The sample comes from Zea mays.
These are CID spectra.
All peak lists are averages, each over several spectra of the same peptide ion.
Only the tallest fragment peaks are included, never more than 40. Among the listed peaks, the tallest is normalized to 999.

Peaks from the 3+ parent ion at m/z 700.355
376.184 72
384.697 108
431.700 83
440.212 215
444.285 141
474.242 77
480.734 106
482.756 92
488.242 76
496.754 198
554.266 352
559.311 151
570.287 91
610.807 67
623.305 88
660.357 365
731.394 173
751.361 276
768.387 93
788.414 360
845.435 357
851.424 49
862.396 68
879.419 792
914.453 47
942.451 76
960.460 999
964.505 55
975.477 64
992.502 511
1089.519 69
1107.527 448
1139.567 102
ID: GLLHSDQQLFN(deam)GGATDGLVR
Estimated probability: 99%
Monoisotopic mass: 2098.0443 Da
Intensity explained: 94%
Protein match: Peroxidase 70 (PER70, A5H452)
Protein positions: 261-280
Peak identities:
mz,ion
960.460,y10+
879.419,b8+
992.502,b9+
1107.527,y11+
660.357,y6+
788.414,y8+
845.435,y9+
554.266,y11++
751.361,b7+
440.212,b8++
496.754,b9++
731.394,y7+
559.311,y5+
444.285,y4+
480.734,y10++
1139.567,b10+
570.287,b10++
623.305,b6+
431.700,b8-NH3++
942.451,y10-H2O+
488.242,b9-NH3++
376.184,b7++
1089.519,y11-H2O+
862.396,b8-NH3+
610.807,y12++
975.477,b9-NH3+
964.505,a9+
851.424,a8+